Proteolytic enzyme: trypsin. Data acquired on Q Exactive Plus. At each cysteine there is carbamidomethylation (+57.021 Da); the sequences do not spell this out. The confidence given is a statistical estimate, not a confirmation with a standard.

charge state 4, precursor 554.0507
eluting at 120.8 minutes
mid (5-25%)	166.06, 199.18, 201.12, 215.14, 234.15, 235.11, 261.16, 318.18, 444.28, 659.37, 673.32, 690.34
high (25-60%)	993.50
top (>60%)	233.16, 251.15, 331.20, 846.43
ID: IHTALDKADSFLLENTLPSK
Conf.: 0.90
Other candidates: -
Modifications: none; Chemical formula: C99H161N25O32; Mass error: -0.1 ppm; Explained intensity: 39%; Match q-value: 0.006; Measured neutral mass: 2212.174 Da
Peaks accounted for: 331.20 [y3]; 251.15 [b2]; 659.37 [y6]; 234.15 [y2]; 444.28 [y4]